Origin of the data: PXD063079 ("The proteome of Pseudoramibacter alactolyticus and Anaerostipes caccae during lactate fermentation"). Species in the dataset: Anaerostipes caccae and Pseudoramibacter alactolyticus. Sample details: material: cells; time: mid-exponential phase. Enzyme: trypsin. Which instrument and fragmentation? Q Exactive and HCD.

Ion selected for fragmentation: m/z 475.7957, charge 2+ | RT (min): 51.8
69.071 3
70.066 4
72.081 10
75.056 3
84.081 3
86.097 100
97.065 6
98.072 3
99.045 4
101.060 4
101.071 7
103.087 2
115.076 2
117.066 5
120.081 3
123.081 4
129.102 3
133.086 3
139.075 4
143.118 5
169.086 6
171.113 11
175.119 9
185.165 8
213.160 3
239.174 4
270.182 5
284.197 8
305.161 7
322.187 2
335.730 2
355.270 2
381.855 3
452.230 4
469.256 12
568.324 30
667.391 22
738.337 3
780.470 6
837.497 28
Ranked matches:
#1 IGLVVFFR: 99%
Mods: none
Chemical formula: C48H75N11O9
Calculated mass: 949.5749 Da
Matched intensity: 77%
Cleavages seen: 7 of 7
Protein's organism: Anaerostipes caccae
Order not shown by the fragments: none
Identified fragments: 72.081 (imm. V) | 86.097 (imm. L/I) | 120.081 (imm. F) | 143.118 (a2+) | 171.113 (b2+) | 175.119 (y1+) | 185.165 (internal LV-CO) | 213.160 (internal LV) | 270.182 (internal GLV) | 284.197 (b3+) | 305.161 (y2-NH3+) | 322.187 (y2+) | 452.230 (y3-NH3+) | 469.256 (y3+) | 568.324 (y4+) | 667.391 (y5+) | 780.470 (y6+) | 837.497 (y7+)